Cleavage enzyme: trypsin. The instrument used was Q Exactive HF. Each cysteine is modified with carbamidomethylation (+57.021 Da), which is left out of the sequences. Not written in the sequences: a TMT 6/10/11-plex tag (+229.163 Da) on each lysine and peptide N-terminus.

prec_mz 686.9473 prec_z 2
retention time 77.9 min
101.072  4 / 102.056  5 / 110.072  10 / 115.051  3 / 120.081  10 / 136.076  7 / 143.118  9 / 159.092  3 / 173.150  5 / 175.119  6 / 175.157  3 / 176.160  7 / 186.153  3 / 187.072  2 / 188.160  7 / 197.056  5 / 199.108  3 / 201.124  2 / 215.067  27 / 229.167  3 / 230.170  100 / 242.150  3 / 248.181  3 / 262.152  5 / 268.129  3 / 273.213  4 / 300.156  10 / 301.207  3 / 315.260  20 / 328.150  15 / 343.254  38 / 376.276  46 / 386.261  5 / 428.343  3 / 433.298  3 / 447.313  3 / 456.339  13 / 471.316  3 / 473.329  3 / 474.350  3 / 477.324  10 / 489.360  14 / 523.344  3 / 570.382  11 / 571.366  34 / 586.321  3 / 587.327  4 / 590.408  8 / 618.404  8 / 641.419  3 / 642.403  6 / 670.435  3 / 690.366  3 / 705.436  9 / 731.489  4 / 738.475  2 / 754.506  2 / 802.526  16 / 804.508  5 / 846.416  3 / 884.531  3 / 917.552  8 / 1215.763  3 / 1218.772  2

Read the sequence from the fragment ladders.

Neutral precursor mass: 1371.880 Da, from m/z 686.9473 at charge 2+.

Reading the y ions from the C-terminus, with water plus a proton (19.018) as the start:
y1 376.276: +357.258 = K(+229.16)
y2 489.360: +113.084 = L/I
y3 618.404: +129.044 = E
y4 731.489: +113.085 = L/I
y5 802.526: +71.037 = A
y6 917.552: +115.026 = tentatively D
Taking the last y ion from MH+ leaves 455.34 = tentatively L/I + L/I, after taking off the terminal +229.16

b ladder, read from the N-terminal end, beginning with a proton (1.007):
b1 343.254: +342.247 = L/I with the terminal +229.16
b2 456.339: +113.085 = L/I
b3 571.366: +115.027 = tentatively D
b4 642.403: +71.037 = A
b6 884.531: +242.128 = a gap that may be E + L/I (this step gives no order)
Remaining mass between the last b ion and MH+ - H2O: 470.35 = a gap that may be K(+229.16) + L/I (this step gives no order)

These singly charged ions give only part of the sequence: LL<gap 115.027>ALELK. Read L as L or I.

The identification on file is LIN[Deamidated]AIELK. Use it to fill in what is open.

115.027 Da is N[Deamidated], whose residues add up to 115.027.
Calculated mass 1371.874 Da; observed 1371.880 Da.

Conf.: 99%
Annotation: 376.28: y_1, 489.36: y_2, 618.40: y_3, 731.49: y_4, 802.53: y_5, 917.55: y_6, 343.25: b_1, 456.34: b_2, 571.37: b_3, 642.40: b_4, 884.53: b_6, 315.26: a_1, 428.34: a_2, 300.16: internal-IN[Deamidated]A, 102.06: imm(E), 230.17: whole tag